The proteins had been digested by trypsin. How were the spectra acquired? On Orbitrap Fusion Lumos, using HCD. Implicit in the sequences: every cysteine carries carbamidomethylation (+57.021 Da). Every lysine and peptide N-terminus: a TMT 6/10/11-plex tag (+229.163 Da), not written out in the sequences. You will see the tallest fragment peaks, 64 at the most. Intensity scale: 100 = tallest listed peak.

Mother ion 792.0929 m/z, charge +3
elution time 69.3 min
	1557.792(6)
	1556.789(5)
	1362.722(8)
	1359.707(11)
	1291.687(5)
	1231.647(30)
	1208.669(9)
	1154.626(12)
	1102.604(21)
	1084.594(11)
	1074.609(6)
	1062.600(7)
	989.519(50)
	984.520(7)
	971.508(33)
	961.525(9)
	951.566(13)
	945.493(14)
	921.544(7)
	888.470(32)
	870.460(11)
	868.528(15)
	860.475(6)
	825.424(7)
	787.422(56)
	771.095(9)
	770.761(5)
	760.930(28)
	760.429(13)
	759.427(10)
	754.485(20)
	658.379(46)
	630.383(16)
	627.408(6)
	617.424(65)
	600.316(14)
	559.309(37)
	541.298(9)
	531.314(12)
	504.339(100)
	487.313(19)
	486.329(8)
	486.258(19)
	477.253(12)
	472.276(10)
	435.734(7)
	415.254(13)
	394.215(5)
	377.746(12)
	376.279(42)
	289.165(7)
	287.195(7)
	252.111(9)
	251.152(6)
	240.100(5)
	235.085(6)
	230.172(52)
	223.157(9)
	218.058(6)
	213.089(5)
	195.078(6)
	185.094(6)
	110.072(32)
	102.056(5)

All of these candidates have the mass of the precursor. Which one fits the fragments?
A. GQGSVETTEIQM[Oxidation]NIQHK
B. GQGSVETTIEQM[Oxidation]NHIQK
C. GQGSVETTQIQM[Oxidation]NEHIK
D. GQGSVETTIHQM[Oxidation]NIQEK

B, peptide GQGSVETTIEQM[Oxidation]NHIQK.

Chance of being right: 99%
Explained peaks:
mz,ion
102.056,imm(E)
110.072,imm(H)
223.157,int. HI-CO
230.172,tag ion
251.152,int. HI
252.111,int. NH
287.195,b1
376.279,y1
377.746,y4²⁺
415.254,b2
472.276,b3
486.329,y2-H2O
487.313,y2-NH3
504.339,y2
531.314,a4
541.298,b4-H2O
559.309,b4
617.424,y3
630.383,a5
658.379,b5
754.485,y4
759.427,a6
770.761,prec-CH4SO³⁺
771.095,prec-CH4SO³⁺+i
787.422,b6
860.475,a7
868.528,y5
870.460,b7-H2O
888.470,b7
951.566,y6-CH4SO
961.525,a8
971.508,b8-H2O
989.519,b8
1074.609,a9
1084.594,b9-H2O
1102.604,b9
1208.669,y8-CH4SO
1231.647,b10
1359.707,b11
1556.789,b13-CH4SO
1557.792,b13-CH4SO+i